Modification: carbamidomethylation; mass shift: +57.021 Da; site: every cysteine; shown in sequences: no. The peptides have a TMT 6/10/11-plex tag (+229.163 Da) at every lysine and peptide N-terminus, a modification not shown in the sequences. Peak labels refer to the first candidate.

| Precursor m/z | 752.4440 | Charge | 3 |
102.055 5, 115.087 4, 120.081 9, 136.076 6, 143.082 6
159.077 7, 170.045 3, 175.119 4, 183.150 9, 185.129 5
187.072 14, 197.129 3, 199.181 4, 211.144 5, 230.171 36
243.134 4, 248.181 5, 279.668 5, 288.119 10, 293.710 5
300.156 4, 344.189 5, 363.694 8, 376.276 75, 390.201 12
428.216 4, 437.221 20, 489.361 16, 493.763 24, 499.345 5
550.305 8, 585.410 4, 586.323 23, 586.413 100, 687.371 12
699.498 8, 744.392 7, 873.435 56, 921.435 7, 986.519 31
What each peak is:
376.276	y1 +K
489.361	y2 +L
586.413	y3 +P
293.710	y3^2+
699.498	y4 +L
390.201	b1 +C
586.323	b3 +PV
687.371	b4 +T
744.392	b5 +G
873.435	b6 +E
986.519	b7 +L
115.087	int(AA-CO)
143.082	int(AA)
159.077	int(TG)
183.150	int(LP-CO)
185.129	int(LA)
187.072	int(GE)
197.129	int(PV)
211.144	int(LP)
243.134	int(EL)
288.119	int(TGE)
300.156	int(GEL)
102.055	E immonium
230.171	intact tag
Peptide candidates:
* CPVTGELLAASDLLPLK | 99%
Modifications: only the fixed ones
Calculated mass: 2254.3012 Da
Explained intensity: 79%
Bonds covered: 10 of 16
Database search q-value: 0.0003
Protein: Pre-mRNA-processing factor 19 (EMIHUDRAFT_125335, R1B5D5)
Residues: 39-55
Organism: Emiliania huxleyi
Order not fixed by the main ion series: P2-V3, L8-L13

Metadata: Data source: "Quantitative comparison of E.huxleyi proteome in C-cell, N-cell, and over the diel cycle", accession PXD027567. Sample source (organism): Emiliania huxleyi. Proteolytic enzyme: trypsin. Mass spectrometer: Q Exactive HF. Fragmentation method: HCD.